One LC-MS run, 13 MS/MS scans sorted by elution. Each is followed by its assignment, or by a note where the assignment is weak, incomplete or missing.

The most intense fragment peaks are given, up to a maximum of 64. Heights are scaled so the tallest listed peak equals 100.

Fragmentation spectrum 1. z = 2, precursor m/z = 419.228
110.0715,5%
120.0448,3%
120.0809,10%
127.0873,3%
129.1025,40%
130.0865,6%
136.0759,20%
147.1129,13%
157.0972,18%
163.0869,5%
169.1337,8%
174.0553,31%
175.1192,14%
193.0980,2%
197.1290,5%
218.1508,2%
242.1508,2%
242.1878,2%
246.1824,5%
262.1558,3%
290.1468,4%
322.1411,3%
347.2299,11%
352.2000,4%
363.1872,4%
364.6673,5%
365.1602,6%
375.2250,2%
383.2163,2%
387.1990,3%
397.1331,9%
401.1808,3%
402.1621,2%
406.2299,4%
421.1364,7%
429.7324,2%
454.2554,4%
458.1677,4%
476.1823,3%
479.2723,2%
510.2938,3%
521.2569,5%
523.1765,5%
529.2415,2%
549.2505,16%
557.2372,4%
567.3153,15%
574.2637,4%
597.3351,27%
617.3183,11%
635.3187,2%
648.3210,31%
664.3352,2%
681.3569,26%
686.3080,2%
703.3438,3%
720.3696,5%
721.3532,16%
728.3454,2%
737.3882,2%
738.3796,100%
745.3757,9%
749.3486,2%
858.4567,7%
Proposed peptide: VGNGYTVK (very strong)
Mods: none
Protein match: S-layer protein (slp, Q6M088)
Order not fixed by the main ion series: none
Peak labels: a2 129.1025, y1-NH3 130.0865, imm Y 136.0759, y1 147.1129, b2 157.0972, y2 246.1824, internal GYT 322.1411, y3 347.2299, y4 510.2938, y5 567.3153, b6-H2O 574.2637, y6-NH3 664.3352, y6 681.3569, y7-H2O 720.3696, y7-NH3 721.3532, y7 738.3796

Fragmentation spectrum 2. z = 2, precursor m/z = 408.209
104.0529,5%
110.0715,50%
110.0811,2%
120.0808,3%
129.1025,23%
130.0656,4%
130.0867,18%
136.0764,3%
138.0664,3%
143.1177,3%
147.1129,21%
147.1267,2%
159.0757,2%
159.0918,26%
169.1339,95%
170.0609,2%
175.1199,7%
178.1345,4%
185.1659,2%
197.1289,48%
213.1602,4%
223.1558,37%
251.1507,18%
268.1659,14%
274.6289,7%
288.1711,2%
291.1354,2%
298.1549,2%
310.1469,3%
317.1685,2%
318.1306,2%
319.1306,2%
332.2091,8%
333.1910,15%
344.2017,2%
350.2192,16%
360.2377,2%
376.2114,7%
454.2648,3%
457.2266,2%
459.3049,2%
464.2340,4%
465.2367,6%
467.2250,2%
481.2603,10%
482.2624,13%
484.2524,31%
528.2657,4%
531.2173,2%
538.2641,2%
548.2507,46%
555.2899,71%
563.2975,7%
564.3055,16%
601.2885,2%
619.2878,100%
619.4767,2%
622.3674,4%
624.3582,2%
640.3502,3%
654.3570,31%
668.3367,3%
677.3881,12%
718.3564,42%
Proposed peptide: PVAPM[Oxidation]ER (strong)
Mods: oxidation on M5
Protein match: Archaeal histone B (HMmB, Q6LXK3)
Order not fixed by the main ion series: P4-E6
Peak labels: imm M 104.0529, a2 169.1339, y1 175.1199, b2 197.1289, b3 268.1659, y4++ 274.6289, y5++ 310.1469, p-CH4SO++ 376.2114, y4-CH4SO 484.2524, y4 548.2507, y5-CH4SO 555.2899, y5 619.2878, y6-CH4SO 654.3570, y6 718.3564

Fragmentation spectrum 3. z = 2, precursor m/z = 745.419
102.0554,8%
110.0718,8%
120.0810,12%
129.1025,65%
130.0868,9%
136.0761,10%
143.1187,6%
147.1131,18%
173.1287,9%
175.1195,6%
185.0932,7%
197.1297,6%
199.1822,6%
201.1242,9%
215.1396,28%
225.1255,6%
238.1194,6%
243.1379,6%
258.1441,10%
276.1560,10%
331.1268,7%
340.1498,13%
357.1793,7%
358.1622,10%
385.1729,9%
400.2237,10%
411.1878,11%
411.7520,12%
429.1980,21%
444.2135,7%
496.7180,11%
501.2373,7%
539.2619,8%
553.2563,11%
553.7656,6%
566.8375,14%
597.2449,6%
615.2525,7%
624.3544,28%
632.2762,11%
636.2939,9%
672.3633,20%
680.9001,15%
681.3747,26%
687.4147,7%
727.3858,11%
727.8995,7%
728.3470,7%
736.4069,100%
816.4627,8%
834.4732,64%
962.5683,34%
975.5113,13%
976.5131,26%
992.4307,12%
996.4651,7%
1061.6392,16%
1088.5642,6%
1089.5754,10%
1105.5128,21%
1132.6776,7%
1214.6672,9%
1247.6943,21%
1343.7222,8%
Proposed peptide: not identified

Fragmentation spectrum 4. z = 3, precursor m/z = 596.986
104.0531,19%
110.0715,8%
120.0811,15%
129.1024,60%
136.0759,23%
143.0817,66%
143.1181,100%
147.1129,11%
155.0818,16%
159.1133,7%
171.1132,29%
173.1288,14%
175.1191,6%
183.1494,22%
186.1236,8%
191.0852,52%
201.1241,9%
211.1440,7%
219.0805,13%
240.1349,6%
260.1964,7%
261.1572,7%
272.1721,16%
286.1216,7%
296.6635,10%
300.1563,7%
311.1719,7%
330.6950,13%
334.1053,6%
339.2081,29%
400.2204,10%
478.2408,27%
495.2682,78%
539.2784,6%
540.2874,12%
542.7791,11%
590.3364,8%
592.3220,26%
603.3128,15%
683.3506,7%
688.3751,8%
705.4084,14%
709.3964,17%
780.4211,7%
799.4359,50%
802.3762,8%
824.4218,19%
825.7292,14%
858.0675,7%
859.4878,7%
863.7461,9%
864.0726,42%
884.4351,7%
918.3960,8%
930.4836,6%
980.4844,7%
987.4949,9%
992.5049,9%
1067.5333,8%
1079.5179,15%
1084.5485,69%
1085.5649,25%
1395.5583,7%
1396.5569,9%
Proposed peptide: H[Oxidation]KVNPIPGMPVNIDNK (weak)
Peak labels: imm M 104.0531, imm H 110.0715, y1-H2O 129.1024, y1 147.1129, y2 261.1572, internal PGM 286.1216, b5++ 296.6635, internal VNP 311.1719, y7++ 400.2204, b4-NH3 478.2408, b4 495.2682, y10++ 542.7791, b5 592.3220, y5 603.3128, b6-NH3 688.3751, b6 705.4084, y7 799.4359, b8 859.4878, y8 930.4836, y9 987.4949, y10-NH3 1067.5333, y10 1084.5485

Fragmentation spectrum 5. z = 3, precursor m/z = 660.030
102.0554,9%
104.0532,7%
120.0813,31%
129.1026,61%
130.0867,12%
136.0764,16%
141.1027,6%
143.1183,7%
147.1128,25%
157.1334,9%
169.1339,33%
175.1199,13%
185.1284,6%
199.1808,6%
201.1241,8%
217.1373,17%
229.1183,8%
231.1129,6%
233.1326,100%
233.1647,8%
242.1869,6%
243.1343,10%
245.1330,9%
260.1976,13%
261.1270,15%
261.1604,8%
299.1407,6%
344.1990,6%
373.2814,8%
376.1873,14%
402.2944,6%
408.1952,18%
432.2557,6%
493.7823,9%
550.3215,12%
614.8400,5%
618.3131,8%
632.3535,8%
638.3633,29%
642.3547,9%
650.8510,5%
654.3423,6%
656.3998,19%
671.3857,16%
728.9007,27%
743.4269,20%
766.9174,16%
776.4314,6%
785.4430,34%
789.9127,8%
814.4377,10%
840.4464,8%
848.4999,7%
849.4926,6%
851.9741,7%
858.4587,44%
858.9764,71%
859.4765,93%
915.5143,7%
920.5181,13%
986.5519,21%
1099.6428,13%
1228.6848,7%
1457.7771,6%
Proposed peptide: M[Oxidation]IFLDLELKDSPGELLK at M+1 (very strong)
Mods: oxidation on M1
Protein match: Amino acid-binding ACT (MMP1701, Q6LWK8)
Order not fixed by the main ion series: P12-E14
Peak labels: imm E 102.0554, imm M 104.0532, imm F 120.0813, y1-H2O 129.1026, y1-NH3 130.0867, y1 147.1128, internal LD-CO 201.1241, internal LD 229.1183, a2 233.1326, internal IF-CO 233.1647, y2-H2O 242.1869, internal LE 243.1343, y2 260.1976, b2 261.1270, internal IF 261.1604, b3-CH4SO 344.1990, y3 373.2814, internal FLD 376.1873, b3 408.1952, y9++ 493.7823, y10++ 550.3215, y11++ 614.8400, p-CH4SO+++ 638.3633, y6 656.3998, y12++ 671.3857, y13++ 728.9007, y7 743.4269, y14-H2O++ 776.4314, y14++ 785.4430, b7-CH4SO 814.4377, y8-H2O 840.4464, y8 858.4587, y15++ 858.9764, y15++ isotope 859.4765, y16++ 915.5143, y9 986.5519, y10 1099.6428, y11 1228.6848

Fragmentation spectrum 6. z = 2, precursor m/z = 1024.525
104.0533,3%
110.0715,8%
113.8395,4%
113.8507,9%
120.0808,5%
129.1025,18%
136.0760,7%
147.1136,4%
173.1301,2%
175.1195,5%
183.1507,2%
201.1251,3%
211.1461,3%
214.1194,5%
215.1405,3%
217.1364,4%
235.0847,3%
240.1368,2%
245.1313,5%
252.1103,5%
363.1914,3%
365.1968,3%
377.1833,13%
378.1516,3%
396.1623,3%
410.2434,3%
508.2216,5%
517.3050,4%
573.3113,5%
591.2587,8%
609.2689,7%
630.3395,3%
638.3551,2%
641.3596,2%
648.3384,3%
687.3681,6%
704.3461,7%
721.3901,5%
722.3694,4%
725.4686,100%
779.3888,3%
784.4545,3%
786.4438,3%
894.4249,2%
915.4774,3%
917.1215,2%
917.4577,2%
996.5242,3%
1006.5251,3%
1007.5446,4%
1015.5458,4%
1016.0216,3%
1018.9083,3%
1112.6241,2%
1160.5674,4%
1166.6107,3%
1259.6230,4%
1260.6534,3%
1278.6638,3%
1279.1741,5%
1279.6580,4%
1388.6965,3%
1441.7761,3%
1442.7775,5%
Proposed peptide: FPLTSLEVNMEVGGPISEK at M+1 (strong)
Mods: none
Protein match: Probable tRNA sulfurtransferase (thiI, Q6LXJ6)
Order not fixed by the main ion series: F1-P2, L3-L6, N9-M10, G14-I16, S17-E18
Peak labels: imm M 104.0533, imm F 120.0808, y1-H2O 129.1025, y1 147.1136, a2 217.1364, b2 245.1313, y3 363.1914, y6 630.3395, b6-H2O 641.3596, y7 687.3681, y8 786.4438, y9 915.4774, y11 1160.5674, y12 1259.6230, y13 1388.6965

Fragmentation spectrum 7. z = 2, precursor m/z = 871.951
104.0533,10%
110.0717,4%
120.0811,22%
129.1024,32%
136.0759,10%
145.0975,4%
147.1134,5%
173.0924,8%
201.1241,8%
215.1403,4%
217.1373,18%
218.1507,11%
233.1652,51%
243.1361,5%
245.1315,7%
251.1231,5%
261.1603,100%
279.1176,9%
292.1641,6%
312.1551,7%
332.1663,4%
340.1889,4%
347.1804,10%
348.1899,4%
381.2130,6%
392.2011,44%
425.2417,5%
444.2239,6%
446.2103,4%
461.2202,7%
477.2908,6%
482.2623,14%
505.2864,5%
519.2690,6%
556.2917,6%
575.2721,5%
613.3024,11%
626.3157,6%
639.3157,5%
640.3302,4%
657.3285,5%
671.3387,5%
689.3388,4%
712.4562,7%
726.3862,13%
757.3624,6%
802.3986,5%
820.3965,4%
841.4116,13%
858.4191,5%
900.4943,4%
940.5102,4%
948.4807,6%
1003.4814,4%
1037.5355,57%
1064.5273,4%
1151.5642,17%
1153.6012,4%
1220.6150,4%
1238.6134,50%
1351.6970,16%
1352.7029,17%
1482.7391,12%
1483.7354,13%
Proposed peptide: IFMISNPVDLMTYKA (very strong)
Mods: none
Protein match: Malate dehydrogenase (mdh, Q6LZI3)
Order not fixed by the main ion series: I1-F2, S5-N6, P7-V8, K14-A15
Peak labels: imm M 104.0533, imm F 120.0811, imm Y 136.0759, y2-NH3 201.1241, internal MI-CO 217.1373, y2 218.1507, a2 233.1652, internal MI 245.1315, internal FM-CO 251.1231, b2 261.1603, internal FM 279.1176, internal YK 292.1641, internal PVD 312.1551, internal MIS 332.1663, y3 381.2130, b3 392.2011, internal PVDL 425.2417, internal MISN 446.2103, a4 477.2908, y4 482.2623, b4 505.2864, y9++ 519.2690, y5 613.3024, internal PVDLMT 657.3285, b6-NH3 689.3388, y6 726.3862, y7 841.4116, y9 1037.5355, y11 1238.6134, y12 1351.6970, y12 isotope 1352.7029, y13 1482.7391, y13 isotope 1483.7354

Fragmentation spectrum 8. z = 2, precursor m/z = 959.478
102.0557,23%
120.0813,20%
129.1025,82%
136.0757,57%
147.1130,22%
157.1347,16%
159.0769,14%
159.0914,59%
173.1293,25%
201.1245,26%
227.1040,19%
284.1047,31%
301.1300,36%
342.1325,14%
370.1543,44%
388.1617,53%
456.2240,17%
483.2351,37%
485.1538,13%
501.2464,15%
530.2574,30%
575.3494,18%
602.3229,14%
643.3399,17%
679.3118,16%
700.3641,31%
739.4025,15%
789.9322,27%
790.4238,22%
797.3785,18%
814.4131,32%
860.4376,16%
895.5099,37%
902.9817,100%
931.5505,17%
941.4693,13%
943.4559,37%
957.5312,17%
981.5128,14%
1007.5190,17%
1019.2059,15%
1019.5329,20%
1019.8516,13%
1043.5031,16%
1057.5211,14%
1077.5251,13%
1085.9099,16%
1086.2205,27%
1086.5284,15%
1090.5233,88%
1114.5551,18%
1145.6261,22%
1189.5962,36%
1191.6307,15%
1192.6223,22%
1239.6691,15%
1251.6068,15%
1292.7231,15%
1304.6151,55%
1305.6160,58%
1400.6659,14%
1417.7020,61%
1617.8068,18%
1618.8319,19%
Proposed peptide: WNSIIDVFENGLTH[Oxidation]EK (moderate)
Peak labels: imm E 102.0557, imm F 120.0813, y1-H2O 129.1025, y1 147.1130, imm W 159.0914, internal SI-CO 173.1293, internal SI 201.1245, b2-NH3 284.1047, b2 301.1300, b3-H2O 370.1543, b3 388.1617, b4-H2O 483.2351, b4 501.2464, y4 530.2574, y5 643.3399, y6 700.3641, y7-NH3 797.3785, y7 814.4131, y8 943.4559, b9-H2O 1086.5284, y9 1090.5233, y10 1189.5962, y11 1304.6151, y11 isotope 1305.6160, y12-NH3 1400.6659, y12 1417.7020, y14 1617.8068

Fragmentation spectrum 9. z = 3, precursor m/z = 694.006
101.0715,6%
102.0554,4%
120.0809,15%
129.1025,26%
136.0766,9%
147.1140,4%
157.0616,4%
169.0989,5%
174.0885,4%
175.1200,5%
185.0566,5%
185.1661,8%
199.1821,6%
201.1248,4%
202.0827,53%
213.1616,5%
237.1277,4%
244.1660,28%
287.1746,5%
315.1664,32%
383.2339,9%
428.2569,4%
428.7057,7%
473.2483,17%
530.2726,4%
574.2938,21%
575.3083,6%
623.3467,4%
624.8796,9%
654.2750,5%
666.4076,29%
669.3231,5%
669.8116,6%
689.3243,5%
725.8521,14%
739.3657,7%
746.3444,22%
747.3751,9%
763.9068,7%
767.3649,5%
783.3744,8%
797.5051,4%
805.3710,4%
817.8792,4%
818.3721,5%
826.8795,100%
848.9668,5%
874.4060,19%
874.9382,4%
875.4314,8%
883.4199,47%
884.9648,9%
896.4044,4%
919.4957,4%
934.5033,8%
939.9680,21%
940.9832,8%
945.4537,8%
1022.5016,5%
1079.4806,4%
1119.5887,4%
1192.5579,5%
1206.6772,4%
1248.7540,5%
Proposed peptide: SNLISDIEQLAQGDTPSNR with a sodium ion in place of a proton (+21.982 Da); the site is not settled (strong)
Protein match: ABC transporter ATPase subunit (MMP0272, Q6M0J8)
Peak labels: imm Q 101.0715, a2 174.0885, y1 175.1200, b2-NH3 185.0566, internal IS 201.1248, b2 202.0827, y4++ 237.1277, a3 287.1746, b3 315.1664, b4 428.2569, y8-H2O++ 428.7057, y4 473.2483, y5 574.2938, y6 689.3243, y13++ 725.8521, y7 746.3444, y14++ 783.3744, y15-H2O++ 817.8792, y15-NH3++ 818.3721, y15++ 826.8795, y8 874.4060, y16++ 883.4199, y17++ 939.9680, y9 945.4537

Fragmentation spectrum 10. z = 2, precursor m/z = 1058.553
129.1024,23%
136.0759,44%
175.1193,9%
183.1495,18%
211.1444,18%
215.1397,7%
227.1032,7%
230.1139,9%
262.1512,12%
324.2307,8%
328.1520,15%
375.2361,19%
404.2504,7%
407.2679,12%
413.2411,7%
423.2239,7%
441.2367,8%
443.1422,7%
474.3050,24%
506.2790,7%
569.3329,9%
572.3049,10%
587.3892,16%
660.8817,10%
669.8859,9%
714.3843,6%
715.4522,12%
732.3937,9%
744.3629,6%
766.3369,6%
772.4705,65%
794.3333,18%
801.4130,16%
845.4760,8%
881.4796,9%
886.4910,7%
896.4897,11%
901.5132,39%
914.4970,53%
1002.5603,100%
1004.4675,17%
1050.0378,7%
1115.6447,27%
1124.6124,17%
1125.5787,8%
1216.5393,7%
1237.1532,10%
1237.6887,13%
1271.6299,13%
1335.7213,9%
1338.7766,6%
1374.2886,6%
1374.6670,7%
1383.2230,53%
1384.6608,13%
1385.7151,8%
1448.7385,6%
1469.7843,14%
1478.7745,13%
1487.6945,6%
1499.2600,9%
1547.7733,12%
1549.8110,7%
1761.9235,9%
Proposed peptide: PETIKYLFNEYSNISAVK (strong)
Mods: none
Protein match: 4-hydroxy-tetrahydrodipicolinate synthase (dapA, Q6LZP8)
Order not fixed by the main ion series: P1-E2, F8-E10, Y11-I14, S15-K18
Peak labels: y1-H2O 129.1024, imm Y 136.0759, b2 227.1032, b3 328.1520, y4 404.2504, a4 413.2411, b4-H2O 423.2239, b4 441.2367, b5 569.3329, b6-H2O 714.3843, b6 732.3937, b7 845.4760, y8 881.4796, p-NH3++ 1050.0378, y11 1271.6299, y13 1547.7733

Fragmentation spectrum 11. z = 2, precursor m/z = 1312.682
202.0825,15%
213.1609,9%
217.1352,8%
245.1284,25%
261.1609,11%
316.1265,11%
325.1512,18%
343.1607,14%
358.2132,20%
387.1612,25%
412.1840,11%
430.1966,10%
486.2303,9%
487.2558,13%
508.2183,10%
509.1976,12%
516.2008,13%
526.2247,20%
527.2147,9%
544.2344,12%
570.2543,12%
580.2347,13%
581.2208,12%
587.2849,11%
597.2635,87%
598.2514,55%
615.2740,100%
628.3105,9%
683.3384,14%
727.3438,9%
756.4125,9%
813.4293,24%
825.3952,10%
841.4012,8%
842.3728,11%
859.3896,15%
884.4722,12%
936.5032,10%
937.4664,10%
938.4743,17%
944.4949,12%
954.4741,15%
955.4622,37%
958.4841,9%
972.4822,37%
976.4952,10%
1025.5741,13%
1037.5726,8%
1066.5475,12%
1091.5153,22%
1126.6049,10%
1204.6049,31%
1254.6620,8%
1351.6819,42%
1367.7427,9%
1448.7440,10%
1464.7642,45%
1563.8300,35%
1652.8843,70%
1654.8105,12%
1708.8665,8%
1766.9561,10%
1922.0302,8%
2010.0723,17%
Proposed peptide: EVNSNAPFLPGMLQTGKYDLFLVA (strong)
Mods: none
Protein match: Flavoprotein related protein (MMP1167, Q6LY26)
Order not fixed by the main ion series: E1-N3, P7-F8, P10-M12, G16-A24
Peak labels: internal NS 202.0825, internal LV 213.1609, internal PF-CO 217.1352, internal PF 245.1284, internal FL 261.1609, internal NSN 316.1265, b3-H2O 325.1512, b3 343.1607, internal PFL 358.2132, internal NSNA 387.1612, b4-H2O 412.1840, b4 430.1966, b5-H2O 526.2247, b5-NH3 527.2147, b5 544.2344, b6-H2O 597.2635, b6-NH3 598.2514, b6 615.2740, internal PGMLQT 628.3105, b8-NH3 842.3728, b8 859.3896, b9-H2O 954.4741, b9-NH3 955.4622, b9 972.4822, y9 1025.5741, y10 1126.6049, y11 1254.6620, y12 1367.7427, y15 1652.8843, y18 2010.0723

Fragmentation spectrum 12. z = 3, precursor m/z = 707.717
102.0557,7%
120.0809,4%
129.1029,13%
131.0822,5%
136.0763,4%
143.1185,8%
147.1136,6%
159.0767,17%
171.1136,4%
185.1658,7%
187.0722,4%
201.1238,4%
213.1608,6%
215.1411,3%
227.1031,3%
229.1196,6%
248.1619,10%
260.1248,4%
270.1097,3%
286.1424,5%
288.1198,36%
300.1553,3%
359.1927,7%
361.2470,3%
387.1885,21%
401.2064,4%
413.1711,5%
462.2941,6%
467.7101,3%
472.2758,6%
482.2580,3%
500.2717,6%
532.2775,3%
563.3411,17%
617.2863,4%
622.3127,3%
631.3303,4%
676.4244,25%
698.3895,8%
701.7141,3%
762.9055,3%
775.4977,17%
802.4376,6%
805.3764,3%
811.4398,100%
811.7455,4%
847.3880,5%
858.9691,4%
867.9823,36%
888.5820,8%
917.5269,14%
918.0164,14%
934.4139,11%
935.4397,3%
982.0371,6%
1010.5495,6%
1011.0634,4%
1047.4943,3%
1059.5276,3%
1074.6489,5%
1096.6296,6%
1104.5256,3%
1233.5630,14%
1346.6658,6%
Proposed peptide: TGEVLPEGEIGELVITTLTK and a sodium ion in place of a proton (+21.982 Da), position not fixed by the fragments (strong)
Protein match: Coenzyme F390 synthetase (ftsA-2, Q6M0V8)
Peak labels: imm E 102.0557, y1-H2O 129.1029, a2 131.0822, internal IG-CO 143.1185, y1 147.1136, b2 159.0767, internal IG 171.1136, internal VL-CO 185.1658, internal GE 187.0722, internal EV-CO 201.1238, internal VL 213.1608, internal IT 215.1411, internal PE 227.1031, internal EV 229.1196, y2 248.1619, a3 260.1248, b3-H2O 270.1097, internal GEV 286.1424, b3 288.1198, internal IGE 300.1553, a4 359.1927, y3 361.2470, b4 387.1885, y4 462.2941, a5 472.2758, b5-H2O 482.2580, b5 500.2717, y5 563.3411, y6 676.4244, y13++ 698.3895, p-H2O+++ 701.7141, y14++ 762.9055, y7 775.4977, y15-H2O++ 802.4376, y15++ 811.4398, y16-H2O++ 858.9691, y16++ 867.9823, y8 888.5820, y17++ 917.5269, b9 934.4139, y18++ 982.0371, y19++ 1010.5495, b10 1047.4943, y10 1074.6489, b11 1104.5256, b12 1233.5630, b13 1346.6658

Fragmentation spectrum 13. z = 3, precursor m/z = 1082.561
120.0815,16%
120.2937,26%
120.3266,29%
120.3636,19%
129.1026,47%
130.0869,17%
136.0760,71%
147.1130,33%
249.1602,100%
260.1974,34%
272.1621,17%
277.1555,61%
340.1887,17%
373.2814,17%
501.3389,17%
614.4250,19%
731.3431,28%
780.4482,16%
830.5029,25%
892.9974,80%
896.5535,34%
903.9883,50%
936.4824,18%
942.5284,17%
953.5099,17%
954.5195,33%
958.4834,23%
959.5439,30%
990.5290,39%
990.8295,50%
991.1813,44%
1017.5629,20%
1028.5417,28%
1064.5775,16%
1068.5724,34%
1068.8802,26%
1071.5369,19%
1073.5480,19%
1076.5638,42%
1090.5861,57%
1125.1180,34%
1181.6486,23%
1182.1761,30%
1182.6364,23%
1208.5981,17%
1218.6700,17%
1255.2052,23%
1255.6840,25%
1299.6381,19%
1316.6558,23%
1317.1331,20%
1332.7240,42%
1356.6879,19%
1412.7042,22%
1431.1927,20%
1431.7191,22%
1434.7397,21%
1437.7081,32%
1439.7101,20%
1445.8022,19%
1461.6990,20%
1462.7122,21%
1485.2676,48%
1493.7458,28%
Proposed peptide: not identified

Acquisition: Organisms in this study: Nitratidesulfovibrio vulgaris str. Hildenborough and Methanococcus maripaludis S2. Proteins were digested with trypsin. Acquisition details: instrument Orbitrap Exploris 480, fragmentation HCD.